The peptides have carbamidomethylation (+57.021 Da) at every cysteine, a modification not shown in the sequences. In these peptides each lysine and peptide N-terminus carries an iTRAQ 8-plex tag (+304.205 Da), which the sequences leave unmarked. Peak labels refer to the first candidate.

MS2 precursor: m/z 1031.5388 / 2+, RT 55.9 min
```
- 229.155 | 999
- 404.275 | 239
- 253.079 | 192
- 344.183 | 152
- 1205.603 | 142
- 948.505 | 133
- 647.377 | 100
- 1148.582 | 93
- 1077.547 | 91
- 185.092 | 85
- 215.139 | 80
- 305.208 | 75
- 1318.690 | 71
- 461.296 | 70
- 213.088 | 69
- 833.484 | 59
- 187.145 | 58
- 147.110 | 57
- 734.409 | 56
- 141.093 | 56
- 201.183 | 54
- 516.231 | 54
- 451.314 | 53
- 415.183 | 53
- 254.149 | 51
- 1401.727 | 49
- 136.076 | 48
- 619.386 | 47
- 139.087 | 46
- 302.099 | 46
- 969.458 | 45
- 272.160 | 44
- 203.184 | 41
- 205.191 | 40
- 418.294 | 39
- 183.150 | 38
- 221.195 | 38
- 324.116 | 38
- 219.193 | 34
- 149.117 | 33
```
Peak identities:
mz,ion
185.092,DP-CO internal
187.145,LT-CO internal
213.088,DP internal
215.139,LT internal
229.155,y2
254.149,GLT-H2O internal
272.160,GLT internal
302.099,GED internal
344.183,y3
404.275,b1
415.183,VDEA internal
461.296,b2
619.386,a3
647.377,b3
734.409,b4
833.484,b5
948.505,b6
1077.547,b7
1148.582,b8
1205.603,b9
1318.690,b10
1401.727,b11-H2O
Top candidate: VGWSVDEAGLTLGEDPL - 0.99
Modified residues: only the fixed ones; Formula: C85[13C]7H144N21[15N]O31; Precursor mass error: +2.8 ppm; Share of listed intensity explained: 74%; Bonds covered: 12 of 16; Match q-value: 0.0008; Protein's organism: Penaeus vannamei; Neutral mass: 2061.063 Da; Cleavage: one end was not made by the enzyme; Order taken from the database: T11-E14, P16-L17

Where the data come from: Material from Penaeus vannamei was analysed. Recorded for this sample: material: hepatopancreas; treatment: white spot syndrome virus infection; time: 12 h post infection. Proteins were digested with trypsin. Data acquired on Q Exactive HF.